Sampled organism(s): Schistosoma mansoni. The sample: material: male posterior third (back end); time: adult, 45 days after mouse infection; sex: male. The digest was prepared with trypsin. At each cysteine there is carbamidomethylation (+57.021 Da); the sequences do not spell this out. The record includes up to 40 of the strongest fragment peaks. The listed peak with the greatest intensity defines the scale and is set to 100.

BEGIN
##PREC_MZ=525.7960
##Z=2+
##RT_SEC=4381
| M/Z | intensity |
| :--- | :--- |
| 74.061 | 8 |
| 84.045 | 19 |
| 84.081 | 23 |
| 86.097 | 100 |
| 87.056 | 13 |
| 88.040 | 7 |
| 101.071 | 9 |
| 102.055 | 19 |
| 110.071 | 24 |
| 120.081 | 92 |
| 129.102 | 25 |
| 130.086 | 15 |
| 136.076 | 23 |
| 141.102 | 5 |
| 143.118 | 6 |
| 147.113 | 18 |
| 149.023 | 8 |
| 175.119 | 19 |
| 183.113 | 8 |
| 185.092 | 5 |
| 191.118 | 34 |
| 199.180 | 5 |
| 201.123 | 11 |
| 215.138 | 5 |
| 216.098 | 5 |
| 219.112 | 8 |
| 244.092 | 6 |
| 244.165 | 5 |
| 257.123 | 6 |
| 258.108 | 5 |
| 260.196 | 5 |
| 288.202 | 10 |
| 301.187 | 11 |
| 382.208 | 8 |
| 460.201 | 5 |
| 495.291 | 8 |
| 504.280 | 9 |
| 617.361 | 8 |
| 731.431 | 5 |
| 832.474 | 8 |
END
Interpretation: AFTTQELLK (99%)
Calculated monoisotopic mass: 1049.5757 Da; Mass error: +1.7 ppm; Explained intensity: 65%; Cleavages seen: 4 of 8; Protein match: Proteasome regulatory subunit-related (G4LX66); Protein positions: 301-309; Organism: Schistosoma mansoni; Precursor neutral mass: 1049.577 Da; Residues the ladder does not order: A1-F2, T4-L7
Marked peaks: 86.097 (imm. L/I); 120.081 (imm. F); 191.118 (a2); 129.102 (y1-H2O); 84.081 (imm. K-NH3); 102.055 (imm. E); 84.045 (imm. E-H2O); 147.113 (y1); 130.086 (y1-NH3); 101.071 (imm. Q); 74.061 (imm. T); 832.474 (y7); 219.112 (b2); 460.201 (internal TTQE); 258.108 (internal QE); 260.196 (y2); 731.431 (y6)